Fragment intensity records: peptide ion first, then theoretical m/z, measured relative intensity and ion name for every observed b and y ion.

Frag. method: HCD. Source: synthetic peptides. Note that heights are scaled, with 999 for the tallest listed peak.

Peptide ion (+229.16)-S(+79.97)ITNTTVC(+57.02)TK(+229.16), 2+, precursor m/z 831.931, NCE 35
(376.276 | 749) y1,
(397.169 | 470) b1,
(477.323 | 440) y2,
(637.354 | 999) y3,
(725.343 | 70) b4,
(736.422 | 410) y4,
(837.470 | 360) y5,
(938.518 | 250) y6,
(1052.561 | 210) y7,
(1153.608 | 320) y8,
(1266.693 | 120) y9

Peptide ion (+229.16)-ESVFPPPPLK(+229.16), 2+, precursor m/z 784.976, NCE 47
(359.213 | 519) b1,
(376.276 | 370) y1,
(390.763 | 10) y5^2+,
(446.245 | 999) b2,
(489.360 | 90) y2,
(545.313 | 470) b3,
(586.413 | 400) y3,
(683.465 | 420) y4,
(692.382 | 210) b4,
(780.518 | 120) y5,
(789.434 | 10) b5,
(877.571 | 20) y6

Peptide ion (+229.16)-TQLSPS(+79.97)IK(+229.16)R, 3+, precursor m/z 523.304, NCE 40
(175.119 | 939) y1,
(266.692 | 110) y2^2+,
(323.234 | 230) y3^2+,
(331.218 | 310) b1,
(459.276 | 999) b2,
(572.361 | 619) b3,
(659.393 | 679) b4,
(756.445 | 40) b5

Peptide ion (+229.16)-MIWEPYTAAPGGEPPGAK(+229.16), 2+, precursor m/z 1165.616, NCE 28
(361.211 | 130) b1,
(376.276 | 110) y1,
(447.313 | 30) y2,
(474.295 | 240) b2,
(504.334 | 20) y3,
(519.793 | 10) y9^2+,
(601.387 | 70) y4,
(660.374 | 190) b3,
(698.440 | 999) y5,
(771.412 | 40) y14^2+,
(789.417 | 759) b4,
(827.482 | 20) y6,
(884.504 | 30) y7,
(886.469 | 30) b5,
(941.525 | 30) y8,
(1038.578 | 629) y9,
(1049.533 | 70) b6,
(1109.615 | 160) y10,
(1150.580 | 100) b7,
(1180.652 | 90) y11,
(1221.618 | 180) b8,
(1281.700 | 60) y12,
(1292.655 | 420) b9,
(1444.763 | 20) y13,
(1503.750 | 10) b12,
(1541.816 | 210) y14,
(1632.793 | 150) b13,
(1670.859 | 20) y15,
(1856.938 | 20) y16

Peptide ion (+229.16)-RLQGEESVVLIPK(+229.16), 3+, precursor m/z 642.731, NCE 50
(193.639 | 30) b1^2+,
(237.168 | 70) y2^2+,
(314.211 | 20) b3^2+,
(342.721 | 30) b4^2+,
(376.276 | 519) y1,
(386.271 | 90) b1,
(407.243 | 190) b5^2+,
(471.764 | 360) b6^2+,
(473.328 | 999) y2,
(499.355 | 50) b2,
(515.280 | 330) b7^2+,
(564.814 | 60) b8^2+,
(586.413 | 50) y3,
(627.414 | 20) b3,
(650.390 | 20) y10^2+,
(684.435 | 30) b4,
(813.478 | 110) b5,
(942.521 | 170) b6,
(1029.553 | 190) b7,
(1128.621 | 70) b8,
(1227.689 | 20) b9

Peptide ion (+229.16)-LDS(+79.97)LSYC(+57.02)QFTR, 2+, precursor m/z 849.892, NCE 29
(175.119 | 350) y1,
(343.254 | 470) b1,
(423.235 | 140) y3,
(458.281 | 999) b2,
(551.294 | 80) y4,
(711.324 | 140) y5,
(874.388 | 150) y6,
(961.420 | 310) y7,
(1074.504 | 529) y8,
(1241.502 | 190) y9,
(1276.548 | 120) b8

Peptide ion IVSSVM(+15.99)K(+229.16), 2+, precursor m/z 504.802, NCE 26
(213.160 | 619) b2,
(300.192 | 190) b3,
(355.209 | 190) y4^2+,
(376.276 | 380) y1,
(387.224 | 90) b4,
(398.725 | 989) y5^2+,
(448.260 | 170) y6^2+,
(486.292 | 70) b5,
(523.311 | 999) y2,
(622.380 | 240) y3,
(709.412 | 320) y4,
(796.444 | 929) y5

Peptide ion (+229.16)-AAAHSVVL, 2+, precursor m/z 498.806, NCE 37
(231.170 | 48) y2,
(290.674 | 690) b4^2+,
(301.207 | 12) b1,
(334.190 | 999) b5^2+,
(372.244 | 48) b2,
(383.724 | 83) b6^2+,
(433.258 | 24) b7^2+,
(443.282 | 416) b3,
(580.340 | 83) b4,
(667.372 | 83) b5,
(766.441 | 12) b6

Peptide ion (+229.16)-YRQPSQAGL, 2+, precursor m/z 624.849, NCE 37
(132.102 | 300) y1,
(189.123 | 509) y2,
(260.160 | 120) y3,
(387.727 | 70) b4^2+,
(388.219 | 60) y4,
(393.234 | 110) b1,
(431.243 | 280) b5^2+,
(475.251 | 10) y5,
(495.272 | 999) b6^2+,
(530.790 | 430) b7^2+,
(549.335 | 200) b2,
(559.301 | 460) b8^2+,
(572.304 | 130) y6,
(677.393 | 70) b3,
(700.362 | 10) y7,
(856.464 | 60) y8,
(861.478 | 60) b5,
(989.537 | 80) b6,
(1060.574 | 30) b7,
(1117.595 | 20) b8

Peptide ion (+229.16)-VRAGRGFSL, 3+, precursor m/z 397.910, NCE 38
(132.102 | 999) y1,
(219.134 | 595) y2,
(243.174 | 404) b2^2+,
(278.692 | 48) b3^2+,
(307.203 | 119) b4^2+,
(329.239 | 380) b1,
(385.253 | 71) b5^2+,
(413.764 | 71) b6^2+,
(432.246 | 48) y8^2+,
(487.298 | 143) b7^2+,
(530.814 | 48) b8^2+,
(613.398 | 119) b4,
(636.346 | 166) y6,
(707.383 | 238) y7